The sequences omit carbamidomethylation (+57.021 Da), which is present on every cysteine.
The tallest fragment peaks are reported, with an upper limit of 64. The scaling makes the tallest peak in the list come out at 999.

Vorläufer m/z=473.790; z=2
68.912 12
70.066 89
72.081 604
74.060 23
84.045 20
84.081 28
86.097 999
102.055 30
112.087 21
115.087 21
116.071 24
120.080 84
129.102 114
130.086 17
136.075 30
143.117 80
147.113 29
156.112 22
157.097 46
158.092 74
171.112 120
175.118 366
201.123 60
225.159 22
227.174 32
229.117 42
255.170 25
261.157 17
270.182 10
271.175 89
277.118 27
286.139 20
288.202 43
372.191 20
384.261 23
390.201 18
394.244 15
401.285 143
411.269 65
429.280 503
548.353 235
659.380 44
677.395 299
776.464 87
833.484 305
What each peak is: 72.081 immonium V; 84.045 immonium E-H2O; 86.097 immonium L/I; 102.055 immonium E; 112.087 immonium R-NH3; 120.080 immonium F; 129.102 int GV-CO; 143.117 a2; 157.097 int GV; 158.092 y1-NH3; 171.112 b2; 175.118 y1; 201.123 int VE-CO; 227.174 int LL; 229.117 int VE; 261.157 int FL; 270.182 b3; 271.175 y2-NH3; 277.118 int EF; 286.139 int GVE; 288.202 y2; 372.191 int EFL-H2O; 384.261 y3-NH3; 390.201 int EFL; 401.285 y3; 548.353 y4; 659.380 b6; 677.395 y5; 776.464 y6; 833.484 y7
Match: LGVEFLLR, near certain
Molecular formula: C45H75N11O11; Matched intensity: 82%; Bond coverage: 7 of 7; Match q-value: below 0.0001; Source protein: Uncharacterized protein (PHATRDRAFT_44949, B7FW76); Location: 118-125; Measured neutral mass: 945.565 Da; Order not fixed by the main ion series: none

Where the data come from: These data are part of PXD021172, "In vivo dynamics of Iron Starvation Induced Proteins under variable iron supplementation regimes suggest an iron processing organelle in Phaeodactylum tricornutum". Taxon: Phaeodactylum tricornutum. Experimental condition: material: cells. enzyme=trypsin. Instrument: Q Exactive Plus.